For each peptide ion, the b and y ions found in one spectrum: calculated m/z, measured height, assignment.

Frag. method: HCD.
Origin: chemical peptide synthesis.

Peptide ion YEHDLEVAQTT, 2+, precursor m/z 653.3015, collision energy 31
787.33;100 = b6,886.39;72 = b7,957.43;55 = b8,221.11;52 = y2,
545.20;38 = b4,658.28;37 = b5,120.07;26 = y1,430.17;18 = b3,
1085.49;14 = b9,443.70;7 = b7^2+,349.17;5 = y3,394.17;5 = b6^2+,
479.22;4 = b8^2+,593.77;4 = b10^2+,293.11;3 = b2,876.43;1 = y8

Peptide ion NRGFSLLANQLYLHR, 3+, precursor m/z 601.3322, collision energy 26
415.24;100 = y6^2+,588.33;50 = y4,675.36;41 = b6,788.44;34 = b7,
701.41;31 = y5,859.48;28 = b8,943.51;23 = y7,551.29;20 = b10^2+,
472.26;15 = y7^2+,425.26;14 = y3,175.12;13 = y1,1014.55;12 = y8,
394.72;11 = b7^2+,507.78;11 = y8^2+,829.47;11 = y6,973.52;11 = b9,
312.18;10 = y2,607.84;10 = b11^2+,430.24;8 = b8^2+,1101.58;8 = b10,
814.44;5 = b14^2+,562.27;4 = b5,294.67;3 = y4^2+,338.18;3 = b6^2+,
487.26;3 = b9^2+,564.32;3 = y9^2+,689.37;3 = b12^2+

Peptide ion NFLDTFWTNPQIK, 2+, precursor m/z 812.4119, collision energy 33
485.31;100 = y4,262.12;64 = b2,886.48;43 = y7,375.20;42 = b3,
700.40;35 = y6,1249.62;26 = y10,599.35;23 = y5,1033.55;20 = y8,
1134.59;16 = y9,1362.71;15 = y11,147.11;10 = y1,260.20;10 = y2,
490.23;6 = b4,591.28;5 = b5,388.26;3 = y3,738.35;2 = b6

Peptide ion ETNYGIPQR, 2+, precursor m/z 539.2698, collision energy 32
400.23;100 = y3,570.34;77 = y5,733.40;25 = y6,847.44;24 = y7,
175.12;10 = y1,513.31;10 = y4,231.10;5 = b2,345.14;5 = b3,
303.18;2 = y2,565.23;1 = b5,948.49;1 = y8

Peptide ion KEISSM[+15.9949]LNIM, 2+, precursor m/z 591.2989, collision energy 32
919.46;100 = b8,692.33;79 = b6,150.06;54 = y1,805.41;45 = b7,
371.23;32 = b3,263.14;29 = y2,545.29;17 = b5,1032.54;16 = b9,
346.67;14 = b6^2+,458.26;12 = b4,460.23;10 = b8^2+,516.77;10 = b9^2+,
258.14;6 = b2,403.21;5 = b7^2+

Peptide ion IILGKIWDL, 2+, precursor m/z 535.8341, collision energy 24
844.49;100 = y7,227.18;43 = b2,731.41;19 = y6,957.58;7 = y8,
939.57;5 = b8,247.13;4 = y2,340.26;4 = b3,824.54;4 = b7,
132.10;3 = y1,422.75;3 = y7^2+,479.29;3 = y8^2+,470.29;2 = b8^2+,
638.46;2 = b6,674.39;1 = y5

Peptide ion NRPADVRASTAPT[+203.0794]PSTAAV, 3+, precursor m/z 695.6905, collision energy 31
948.97;100 = b17^2+,770.89;88 = b13^2+,554.27;71 = b5,189.12;49 = y2,
913.46;48 = b16^2+,984.49;46 = b18^2+,862.93;35 = b15^2+,118.09;19 = y1,
545.29;14 = y6,570.30;12 = b11^2+,271.15;10 = b2,260.16;2 = y3

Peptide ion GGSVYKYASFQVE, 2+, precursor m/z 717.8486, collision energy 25
247.13;100 = y2,1188.57;78 = b11,1060.51;44 = b10,148.06;36 = y1,
594.79;36 = b11^2+,826.41;32 = b8,913.44;31 = b9,375.19;21 = y3,
1134.55;21 = y9,644.32;20 = b12^2+,301.15;18 = b4,530.76;14 = b10^2+,
755.37;13 = b7,464.21;12 = b5,522.26;12 = y4,202.08;9 = b3,
592.31;8 = b6,1287.64;8 = b12,843.39;7 = y7,457.22;6 = b9^2+

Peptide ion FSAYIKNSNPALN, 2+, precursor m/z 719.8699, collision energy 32
1025.51;100 = b9,133.06;68 = y1,246.14;66 = y2,414.23;44 = y4,
235.11;41 = b2,469.21;27 = b4,513.26;23 = b9^2+,970.53;22 = y9,
306.14;21 = b3,582.29;19 = b5,1193.59;18 = b11,857.45;11 = y8,
911.46;11 = b8,824.43;9 = b7